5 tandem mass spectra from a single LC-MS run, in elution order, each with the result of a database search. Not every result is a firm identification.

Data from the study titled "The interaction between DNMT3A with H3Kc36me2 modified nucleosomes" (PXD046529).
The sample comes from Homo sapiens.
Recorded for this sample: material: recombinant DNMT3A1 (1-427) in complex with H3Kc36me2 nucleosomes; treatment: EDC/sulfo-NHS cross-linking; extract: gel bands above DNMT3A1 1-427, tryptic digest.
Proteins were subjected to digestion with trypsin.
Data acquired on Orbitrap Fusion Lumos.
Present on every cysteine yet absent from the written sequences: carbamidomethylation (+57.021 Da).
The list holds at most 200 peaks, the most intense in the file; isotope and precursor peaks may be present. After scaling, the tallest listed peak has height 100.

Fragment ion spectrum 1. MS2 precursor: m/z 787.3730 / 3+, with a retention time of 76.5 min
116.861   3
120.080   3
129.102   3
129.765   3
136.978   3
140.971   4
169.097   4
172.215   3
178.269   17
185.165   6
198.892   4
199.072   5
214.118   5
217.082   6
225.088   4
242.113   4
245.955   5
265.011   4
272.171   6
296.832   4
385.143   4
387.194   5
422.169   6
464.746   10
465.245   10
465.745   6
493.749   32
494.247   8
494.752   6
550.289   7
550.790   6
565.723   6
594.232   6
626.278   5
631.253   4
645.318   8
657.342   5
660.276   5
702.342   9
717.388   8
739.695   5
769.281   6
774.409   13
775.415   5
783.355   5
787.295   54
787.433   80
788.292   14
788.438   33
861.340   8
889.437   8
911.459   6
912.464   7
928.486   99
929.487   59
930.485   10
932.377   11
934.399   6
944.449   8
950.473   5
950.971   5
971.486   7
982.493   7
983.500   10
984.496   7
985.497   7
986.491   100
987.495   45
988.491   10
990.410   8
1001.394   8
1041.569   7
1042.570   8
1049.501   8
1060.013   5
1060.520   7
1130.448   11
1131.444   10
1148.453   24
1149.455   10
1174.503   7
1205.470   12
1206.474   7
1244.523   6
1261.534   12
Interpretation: none found

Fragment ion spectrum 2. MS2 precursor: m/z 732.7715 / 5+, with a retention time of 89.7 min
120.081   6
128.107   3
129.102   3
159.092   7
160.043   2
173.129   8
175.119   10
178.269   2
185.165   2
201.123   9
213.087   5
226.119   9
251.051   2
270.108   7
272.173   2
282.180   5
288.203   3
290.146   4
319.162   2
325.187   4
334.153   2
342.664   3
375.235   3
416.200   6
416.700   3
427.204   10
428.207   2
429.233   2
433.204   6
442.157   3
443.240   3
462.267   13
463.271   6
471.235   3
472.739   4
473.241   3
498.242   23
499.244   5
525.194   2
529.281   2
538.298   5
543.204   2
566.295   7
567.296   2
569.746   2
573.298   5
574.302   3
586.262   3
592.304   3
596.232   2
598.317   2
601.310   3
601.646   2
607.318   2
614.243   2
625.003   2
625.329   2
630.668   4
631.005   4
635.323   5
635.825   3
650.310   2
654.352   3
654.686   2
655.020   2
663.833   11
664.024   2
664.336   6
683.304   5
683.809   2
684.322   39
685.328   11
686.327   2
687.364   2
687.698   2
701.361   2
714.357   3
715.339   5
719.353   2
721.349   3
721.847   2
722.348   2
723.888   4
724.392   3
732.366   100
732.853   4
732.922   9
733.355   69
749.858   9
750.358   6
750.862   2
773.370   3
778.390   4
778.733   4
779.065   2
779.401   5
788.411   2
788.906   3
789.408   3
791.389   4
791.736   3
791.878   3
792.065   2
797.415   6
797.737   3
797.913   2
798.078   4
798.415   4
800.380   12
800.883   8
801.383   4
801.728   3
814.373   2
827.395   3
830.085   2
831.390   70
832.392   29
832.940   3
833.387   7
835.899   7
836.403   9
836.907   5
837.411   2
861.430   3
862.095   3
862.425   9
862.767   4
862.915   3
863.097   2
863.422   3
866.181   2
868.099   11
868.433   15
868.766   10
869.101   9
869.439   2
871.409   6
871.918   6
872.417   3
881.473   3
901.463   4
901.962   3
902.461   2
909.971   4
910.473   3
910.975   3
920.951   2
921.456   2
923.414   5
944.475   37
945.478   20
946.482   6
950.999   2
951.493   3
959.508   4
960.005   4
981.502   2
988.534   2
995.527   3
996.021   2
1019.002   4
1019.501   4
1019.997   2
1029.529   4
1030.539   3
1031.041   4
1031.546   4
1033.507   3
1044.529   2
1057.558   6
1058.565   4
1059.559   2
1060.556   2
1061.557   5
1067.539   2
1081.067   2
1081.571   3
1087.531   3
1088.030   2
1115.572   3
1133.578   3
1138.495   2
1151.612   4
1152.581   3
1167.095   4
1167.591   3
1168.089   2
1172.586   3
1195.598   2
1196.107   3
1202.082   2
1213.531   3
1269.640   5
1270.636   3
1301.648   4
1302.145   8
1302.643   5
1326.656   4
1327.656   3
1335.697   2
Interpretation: VTVEHPDK(ac)LEEKFPQVAATGDGPDIIFWAHDR (prob. 0.80) / VTVEHPDKLEEK(ac)FPQVAATGDGPDIIFWAHDR (prob. 0.05)
What each peak is (best match):
- 120.081: F immonium
- 159.092: W immonium
- 173.129: a2
- 175.119: y1
- 201.123: b2
- 213.087: PD internal
- 226.119: PQ internal
- 270.108: DGP internal
- 282.180: b3-18
- 290.146: y2
- 325.187: PQV internal
- 334.153: y5-17^2
- 342.664: y5^2
- 416.200: y6^2
- 416.700: y6^2+i
- 427.204: y3
- 428.207: y3+i
- 429.233: b4
- 472.739: y7^2
- 473.241: y7^2+i
- 498.242: y4
- 499.244: y4+i
- 529.281: y8^2
- 538.298: a5
- 566.295: b5
- 567.296: b5+i
- 607.318: b15^3
- 635.323: y10^2
- 635.825: y10^2+i
- 663.833: y11^2
- 664.336: y11^2+i
- 684.322: y5
- 685.328: y5+i
- 686.327: y5+2i
- 721.349: y12^2
- 721.847: y12^2+i
- 722.348: y12^2+2i
- 749.858: y13^2
- 750.358: y13^2+i
- 750.862: y13^2+2i
- 788.906: b13-18^2
- 789.408: b13-18^2+i
- 797.737: b22^3
- 798.078: b22^3+i
- 798.415: b22^3+2i
- 800.380: y14^2
- 800.883: y14^2+i
- 801.383: y14^2+2i
- 827.395: y15-17^2
- 830.085: b23^3
- 831.390: y6
- 832.392: y6+i
- 835.899: y15^2
- 836.403: y15^2+i
- 836.907: y15^2+2i
- 837.411: y15^2+3i
- 901.463: b15-18^2
- 901.962: b15-18^2+i
- 902.461: b15-18^2+2i
- 920.951: y17^2
- 921.456: y17^2+i
- 944.475: y7
- 945.478: y7+i
- 946.482: y7+2i
- 950.999: b16-18^2
- 951.493: b16-17^2
- 995.527: b17^2
- 996.021: b17^2+i
- 1033.507: y19^2
- 1044.529: b9-17
- 1057.558: y8
- 1058.565: y8+i
- 1061.557: b9
- 1172.586: y9
- 1269.640: y10
- 1270.636: y10+i
- 1301.648: b11-18
- 1302.145: b24^2
- 1302.643: b24^2+i
- 1326.656: y11
- 1327.656: y11+i

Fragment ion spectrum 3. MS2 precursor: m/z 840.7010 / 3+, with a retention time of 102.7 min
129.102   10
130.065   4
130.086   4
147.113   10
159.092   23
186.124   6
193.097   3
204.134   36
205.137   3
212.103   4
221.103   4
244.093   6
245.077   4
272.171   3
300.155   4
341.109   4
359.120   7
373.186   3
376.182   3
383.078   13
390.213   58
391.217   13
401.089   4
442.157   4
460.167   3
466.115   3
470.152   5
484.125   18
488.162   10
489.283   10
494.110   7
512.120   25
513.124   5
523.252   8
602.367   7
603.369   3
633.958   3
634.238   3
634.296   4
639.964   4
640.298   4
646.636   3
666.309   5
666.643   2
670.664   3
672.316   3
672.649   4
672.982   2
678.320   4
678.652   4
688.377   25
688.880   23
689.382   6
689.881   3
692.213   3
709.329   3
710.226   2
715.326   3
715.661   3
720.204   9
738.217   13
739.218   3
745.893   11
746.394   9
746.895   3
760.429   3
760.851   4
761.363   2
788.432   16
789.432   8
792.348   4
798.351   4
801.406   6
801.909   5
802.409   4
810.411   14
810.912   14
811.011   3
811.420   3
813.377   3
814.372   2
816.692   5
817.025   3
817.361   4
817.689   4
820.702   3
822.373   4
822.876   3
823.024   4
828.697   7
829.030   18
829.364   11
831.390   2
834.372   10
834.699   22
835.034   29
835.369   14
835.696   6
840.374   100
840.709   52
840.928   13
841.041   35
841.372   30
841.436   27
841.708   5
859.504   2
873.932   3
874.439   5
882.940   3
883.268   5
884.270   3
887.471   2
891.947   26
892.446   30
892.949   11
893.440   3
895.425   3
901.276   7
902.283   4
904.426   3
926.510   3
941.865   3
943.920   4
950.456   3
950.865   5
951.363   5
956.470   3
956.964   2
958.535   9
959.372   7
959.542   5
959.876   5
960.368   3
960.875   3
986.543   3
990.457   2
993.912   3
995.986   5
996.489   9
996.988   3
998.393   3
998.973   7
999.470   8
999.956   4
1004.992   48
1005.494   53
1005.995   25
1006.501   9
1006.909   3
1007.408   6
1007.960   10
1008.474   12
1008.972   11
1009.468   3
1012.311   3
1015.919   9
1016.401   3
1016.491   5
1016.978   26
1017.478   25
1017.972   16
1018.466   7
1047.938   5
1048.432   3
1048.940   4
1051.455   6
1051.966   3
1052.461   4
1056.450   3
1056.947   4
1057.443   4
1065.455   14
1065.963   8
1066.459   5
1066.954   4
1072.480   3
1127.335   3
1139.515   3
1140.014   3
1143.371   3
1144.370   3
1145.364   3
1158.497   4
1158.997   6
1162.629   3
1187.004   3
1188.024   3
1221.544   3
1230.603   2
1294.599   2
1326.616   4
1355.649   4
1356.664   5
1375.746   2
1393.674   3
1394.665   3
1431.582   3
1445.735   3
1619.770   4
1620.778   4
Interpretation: AGDDEPEYEDGRGFGIGELVWGK, carrying an aluminium ion in place of three protons (+23.958 Da) at an undetermined site (prob. 0.90)
What each peak is:
- 129.102: y1-18
- 130.086: y1-17
- 147.113: y1
- 159.092: W immonium
- 186.124: y2-18
- 204.134: y2
- 205.137: y2+i
- 244.093: b3
- 245.077: ED internal
- 300.155: IGE internal
- 373.186: y3-17
- 383.078: b4
- 390.213: y3
- 391.217: y3+i
- 484.125: a5
- 489.283: y4
- 494.110: b5-18
- 512.120: b5
- 513.124: b5+i
- 602.367: y5
- 603.369: y5+i
- 634.238: PEYED internal
- 688.377: y13^2
- 688.880: y13^2+i
- 689.382: y13^2+2i
- 689.881: y13^2+3i
- 710.226: a7
- 720.204: b7-18
- 738.217: b7
- 739.218: b7+i
- 745.893: y14^2
- 746.394: y14^2+i
- 746.895: y14^2+2i
- 788.432: y7
- 789.432: y7+i
- 801.406: y15-18^2
- 801.909: y15-18^2+i
- 802.409: y15-18^2+2i
- 810.411: y15^2
- 810.912: y15^2+i
- 811.420: y15^2+2i
- 817.025: y22^3
- 817.361: y22^3+i
- 817.689: y22^3+2i
- 834.699: precursor-18^3
- 835.034: precursor-18^3+i
- 835.369: precursor-18^3+2i
- 835.696: precursor-18^3+3i
- 882.940: y16-18^2
- 883.268: b8-18
- 884.270: b8-18+i
- 891.947: y16^2
- 892.446: y16^2+i
- 892.949: y16^2+2i
- 901.276: b8
- 902.283: b8+i
- 950.865: b18-18^2
- 951.363: b18-18^2+i
- 956.470: y17^2
- 956.964: y17^2+i
- 958.535: y9
- 959.542: y9+i
- 995.986: y18-18^2
- 996.489: y18-17^2
- 996.988: y18-17^2+i
- 1004.992: y18^2
- 1005.494: y18^2+i
- 1005.995: y18^2+2i
- 1006.501: y18^2+3i
- 1007.408: b19-18^2
- 1012.311: b9-18
- 1016.401: b19^2
- 1127.335: b10-18
- 1158.997: b21^2
- 1162.629: y11
- 1375.746: y13

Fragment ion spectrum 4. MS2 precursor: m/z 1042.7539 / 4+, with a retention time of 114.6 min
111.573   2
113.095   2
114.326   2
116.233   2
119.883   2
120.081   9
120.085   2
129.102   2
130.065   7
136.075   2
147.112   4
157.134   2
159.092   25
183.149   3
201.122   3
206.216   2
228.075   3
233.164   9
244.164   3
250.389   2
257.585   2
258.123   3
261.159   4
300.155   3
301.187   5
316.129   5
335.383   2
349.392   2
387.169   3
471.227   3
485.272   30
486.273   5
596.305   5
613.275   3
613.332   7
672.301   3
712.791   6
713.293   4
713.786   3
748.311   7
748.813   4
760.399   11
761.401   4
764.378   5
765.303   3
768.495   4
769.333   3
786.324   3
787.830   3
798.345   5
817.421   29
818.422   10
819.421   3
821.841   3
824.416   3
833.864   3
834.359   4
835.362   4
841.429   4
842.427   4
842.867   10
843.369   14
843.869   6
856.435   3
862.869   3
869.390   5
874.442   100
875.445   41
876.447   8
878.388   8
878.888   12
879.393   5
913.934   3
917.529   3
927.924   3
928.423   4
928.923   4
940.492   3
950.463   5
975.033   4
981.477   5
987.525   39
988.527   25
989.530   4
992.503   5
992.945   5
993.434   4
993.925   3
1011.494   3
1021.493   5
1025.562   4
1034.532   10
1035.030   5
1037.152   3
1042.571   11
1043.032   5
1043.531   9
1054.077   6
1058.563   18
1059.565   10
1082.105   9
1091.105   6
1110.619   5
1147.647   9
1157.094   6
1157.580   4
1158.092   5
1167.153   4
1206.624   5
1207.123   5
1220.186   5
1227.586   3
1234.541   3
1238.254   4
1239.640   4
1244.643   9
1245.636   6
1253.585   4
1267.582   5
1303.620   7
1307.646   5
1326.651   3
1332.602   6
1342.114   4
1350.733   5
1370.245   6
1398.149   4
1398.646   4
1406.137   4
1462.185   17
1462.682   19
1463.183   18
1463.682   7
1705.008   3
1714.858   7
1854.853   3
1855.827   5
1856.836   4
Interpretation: unidentified

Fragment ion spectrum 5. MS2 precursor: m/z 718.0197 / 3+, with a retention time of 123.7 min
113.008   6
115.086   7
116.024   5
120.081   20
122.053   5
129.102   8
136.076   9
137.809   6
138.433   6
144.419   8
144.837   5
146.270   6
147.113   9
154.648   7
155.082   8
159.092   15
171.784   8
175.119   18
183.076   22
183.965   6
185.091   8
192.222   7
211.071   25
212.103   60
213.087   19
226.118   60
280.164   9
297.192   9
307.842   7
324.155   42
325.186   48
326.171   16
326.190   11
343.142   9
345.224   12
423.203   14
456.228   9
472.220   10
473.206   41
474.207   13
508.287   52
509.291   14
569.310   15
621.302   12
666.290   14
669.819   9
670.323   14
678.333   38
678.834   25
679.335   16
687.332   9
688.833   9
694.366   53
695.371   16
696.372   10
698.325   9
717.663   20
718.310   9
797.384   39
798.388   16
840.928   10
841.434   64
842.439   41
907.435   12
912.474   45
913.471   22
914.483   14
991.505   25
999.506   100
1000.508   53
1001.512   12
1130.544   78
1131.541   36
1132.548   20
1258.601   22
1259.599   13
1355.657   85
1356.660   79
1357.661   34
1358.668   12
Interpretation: (+26)-GEIM(ox)PNIPQMSAFWYAVR (prob. 0.85)
Error: +4.2 ppm
What each peak is:
- 120.081: F immonium
- 136.076: Y immonium
- 159.092: W immonium
- 175.119: y1
- 185.091: a2
- 212.103: PN internal
- 213.087: b2
- 226.118: PQ internal
- 325.186: PNI internal
- 326.171: b3
- 326.190: PNI internal+i
- 345.224: y3
- 472.220: IM(ox)PN internal
- 473.206: b4
- 474.207: b4+i
- 508.287: y4
- 509.291: y4+i
- 666.290: b6-18
- 669.819: y11-17^2
- 670.323: y11-17^2+i
- 678.333: y11^2
- 678.834: y11^2+i
- 679.335: y11^2+2i
- 694.366: y5
- 695.371: y5+i
- 696.372: y5+2i
- 797.384: b7
- 798.388: b7+i
- 841.434: y6
- 842.439: y6+i
- 912.474: y7
- 913.471: y7+i
- 999.506: y8
- 1000.508: y8+i
- 1001.512: y8+2i
- 1130.544: y9
- 1131.541: y9+i
- 1132.548: y9+2i
- 1258.601: y10
- 1259.599: y10+i
- 1355.657: y11
- 1356.660: y11+i
- 1357.661: y11+2i
- 1358.668: y11+3i